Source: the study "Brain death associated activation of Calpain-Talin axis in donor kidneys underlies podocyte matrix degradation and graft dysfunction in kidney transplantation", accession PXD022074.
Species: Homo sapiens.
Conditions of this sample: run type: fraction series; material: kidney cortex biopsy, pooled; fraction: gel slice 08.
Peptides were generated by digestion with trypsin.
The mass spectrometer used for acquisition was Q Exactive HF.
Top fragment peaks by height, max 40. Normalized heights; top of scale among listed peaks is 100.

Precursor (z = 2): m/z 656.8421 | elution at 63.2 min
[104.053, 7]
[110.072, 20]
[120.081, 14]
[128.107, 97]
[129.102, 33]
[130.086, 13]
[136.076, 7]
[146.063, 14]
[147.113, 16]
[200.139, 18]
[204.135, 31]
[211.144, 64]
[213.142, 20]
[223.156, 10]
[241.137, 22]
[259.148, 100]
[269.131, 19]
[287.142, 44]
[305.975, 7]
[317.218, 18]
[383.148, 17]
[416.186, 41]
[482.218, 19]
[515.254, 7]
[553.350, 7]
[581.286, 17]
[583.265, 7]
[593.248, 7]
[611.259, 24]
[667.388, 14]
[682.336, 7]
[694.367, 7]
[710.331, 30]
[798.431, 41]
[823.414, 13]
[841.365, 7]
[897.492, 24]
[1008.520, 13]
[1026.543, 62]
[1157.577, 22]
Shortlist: {"(+42.01)-LMEVMNHVLGK": 0.80}
Fragment annotation: 147.113 y1 +K, 204.135 y2 +G, 317.218 y3 +L, 553.350 y5 +HV, 667.388 y6 +N, 798.431 y7 +M, 897.492 y8 +V, 1026.543 y9 +E, 1157.577 y10 +M, 287.142 b2 +(+42.01)-LM, 416.186 b3 +E, 515.254 b4 +V, 129.102 y1-18, 130.086 y1-17, 1008.520 y9-18, 269.131 b2-18, 128.107 a1, 259.148 a2, 383.148 int MNH, 482.218 int VMNH, 104.053 immonium M, 110.072 immonium H